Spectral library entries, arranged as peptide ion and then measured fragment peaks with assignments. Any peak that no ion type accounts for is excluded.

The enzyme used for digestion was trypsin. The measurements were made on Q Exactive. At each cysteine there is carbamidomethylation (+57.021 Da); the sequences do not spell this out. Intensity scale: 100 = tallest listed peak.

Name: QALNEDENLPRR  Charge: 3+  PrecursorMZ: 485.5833
(101.071, 54.1) a1+;
(102.055, 32.5) imm(E);
(112.087, 30.4) imm(R-NH3);
(172.108, 41.4) a2+;
(175.119, 100.0) y1+;
(182.093, 73.3) b2-H2O+;
(183.077, 11.7) b2-NH3+;
(200.103, 21.7) b2+;
(295.176, 9.8) b3-H2O+;
(296.160, 10.4) b3-NH3+;
(313.187, 6.9) b3+;
(392.725, 20.7) y6++;
(411.246, 54.3) y3-NH3+;
(428.273, 23.8) y3+;
(450.238, 24.4) y7++;
(505.754, 7.2) y8-H2O++;
(514.758, 8.4) y8++;
(571.781, 25.3) y9++;
(628.323, 27.9) y10++;
(638.374, 7.5) y5-NH3+;
(653.289, 8.4) b6-H2O+;
(896.374, 10.3) b8-H2O+
Confidence: 0.99

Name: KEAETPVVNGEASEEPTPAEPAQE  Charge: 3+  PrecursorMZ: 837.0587
(172.072, 5.6) internal-NG;
(181.097, 6.0) internal-TP-H2O;
(186.124, 10.5) internal-VN-CO;
(187.071, 5.1) internal-GE;
(197.128, 8.2) internal-PV;
(199.108, 10.5) internal-TP;
(200.103, 14.8) internal-AQ;
(201.087, 4.9) internal-EA;
(214.119, 4.0) internal-VN;
(217.082, 10.3) internal-SE;
(240.134, 3.9) b2-H2O+;
(252.134, 4.7) internal-TPA-H2O;
(258.108, 53.9) y2-H2O+;
(258.145, 4.5) b2+;
(259.092, 48.5) y2-NH3+;
(270.144, 8.1) internal-TPA;
(276.119, 34.5) y2+;
(296.197, 5.6) internal-PVV;
(297.156, 52.3) internal-PAQ;
(298.139, 67.4) internal-PAE;
(301.114, 8.2) internal-NGE;
(330.129, 7.9) y3-NH3+;
(346.124, 8.3) internal-SEE;
(347.156, 7.7) y3+;
(367.197, 7.4) internal-PTPA;
(395.193, 7.1) internal-PAEP;
(399.187, 6.2) internal-AETP;
(426.198, 7.8) y4-H2O+;
(427.182, 22.5) y4-NH3+;
(444.208, 100.0) y4+;
(458.224, 7.1) b4+;
(466.229, 8.0) internal-PAEPA;
(496.240, 29.7) internal-PTPAE;
(541.262, 10.8) b5-H2O+;
(559.272, 24.3) b5+;
(573.251, 4.9) y5+;
(594.287, 8.9) internal-PAEPAQ;
(596.303, 4.8) internal-PVVNGE;
(741.341, 23.9) y7+;
(755.393, 26.4) b7+;
(854.461, 26.4) b8+;
(939.442, 22.1) y9+;
(968.506, 10.1) b9+;
(1154.568, 8.2) b11+;
(1225.604, 7.7) b12+;
(1441.680, 5.1) b14+;
(1570.722, 14.7) b15+
Confidence: 0.99

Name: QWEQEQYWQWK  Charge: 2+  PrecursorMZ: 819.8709
(129.102, 92.2) y1-H2O+;
(130.087, 58.5) y1-NH3+;
(136.076, 78.7) imm(Y);
(147.113, 78.7) y1+;
(159.092, 100.0) imm(W);
(287.150, 62.5) a2+;
(297.135, 37.5) b2-H2O+;
(298.119, 63.8) b2-NH3+;
(315.145, 19.6) b2+;
(316.166, 11.3) y2-NH3+;
(333.192, 76.6) y2+;
(426.177, 11.8) b3-H2O+;
(443.241, 16.9) y3-H2O+;
(444.188, 9.6) b3+;
(461.250, 12.1) y3+;
(647.329, 19.4) y4+;
(810.393, 16.9) y5+;
(921.425, 9.8) y6-NH3+;
(1067.488, 9.7) y7+;
(1178.529, 11.0) y8-NH3+;
(1324.598, 9.2) y9+
Confidence: 0.99

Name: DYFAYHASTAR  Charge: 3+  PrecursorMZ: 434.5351
(110.072, 36.1) imm(H);
(112.087, 1.9) imm(R-NH3);
(120.081, 39.7) imm(F);
(136.076, 100.0) imm(Y);
(158.093, 1.8) y1-NH3+;
(175.119, 9.5) y1+;
(181.109, 2.4) internal-HA-CO;
(191.118, 10.1) internal-FA-CO;
(209.104, 5.7) internal-HA;
(219.113, 7.2) internal-FA;
(229.130, 2.1) y2-NH3+;
(246.156, 2.0) y2+;
(251.103, 80.0) a2+;
(273.135, 4.4) internal-YH-CO;
(279.098, 4.9) b2+;
(301.130, 7.8) internal-YH;
(321.669, 6.4) y6++;
(347.204, 1.6) y3+;
(372.167, 5.5) internal-AYH;
(403.201, 3.1) y7++;
(505.273, 38.9) y5+;
(642.332, 17.4) y6+;
(805.397, 6.6) y7+;
(876.431, 1.8) y8+
Confidence: 0.99